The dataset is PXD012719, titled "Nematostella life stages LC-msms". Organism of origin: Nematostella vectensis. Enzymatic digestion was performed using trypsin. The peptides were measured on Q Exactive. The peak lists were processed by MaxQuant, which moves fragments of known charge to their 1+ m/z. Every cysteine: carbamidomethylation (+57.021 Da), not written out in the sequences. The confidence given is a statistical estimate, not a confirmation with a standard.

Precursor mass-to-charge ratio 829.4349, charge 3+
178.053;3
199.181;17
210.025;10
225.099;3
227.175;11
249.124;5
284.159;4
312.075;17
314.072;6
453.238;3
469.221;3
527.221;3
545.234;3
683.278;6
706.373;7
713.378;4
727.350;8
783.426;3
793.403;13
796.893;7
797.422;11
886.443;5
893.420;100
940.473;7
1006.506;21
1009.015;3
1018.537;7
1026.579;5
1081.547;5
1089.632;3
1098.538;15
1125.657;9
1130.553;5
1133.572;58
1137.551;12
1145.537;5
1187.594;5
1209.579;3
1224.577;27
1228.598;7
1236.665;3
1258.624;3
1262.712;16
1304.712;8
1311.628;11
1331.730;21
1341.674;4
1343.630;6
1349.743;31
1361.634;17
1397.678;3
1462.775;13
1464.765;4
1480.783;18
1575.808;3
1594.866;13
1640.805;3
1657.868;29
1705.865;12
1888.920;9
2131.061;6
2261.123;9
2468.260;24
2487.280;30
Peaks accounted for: 683.28 (y6), 893.42 (y8 +PL), 1006.51 (y9 +I), 1137.55 (y10 +M), 1224.58 (y11 +S), 1361.63 (y12 +H), 1888.92 (y17), 1009.02 (y18++ +K), 2131.06 (y19 +N), 1130.55 (y20++ +E), 227.18 (b2 +LL), 713.38 (b6), 1026.58 (b9 +ISL), 1125.66 (b10 +V), 1262.71 (b11 +H), 1349.74 (b12 +S), 1480.78 (b13 +M), 1343.63 (y12-H2O), 453.24 (b4-NH3), 1331.73 (b12-H2O), 1462.78 (b13-H2O), 199.18 (a2), 225.10 (internal HS), 469.22 (internal HSMI)
Candidate peptides:
* LLENKDISLVHSMIPLGSCTMK 99%
Modifications: only the fixed ones
Formula: C107H184N28O33S3
Precursor error: +3.5 ppm
Share of listed intensity explained: 49%
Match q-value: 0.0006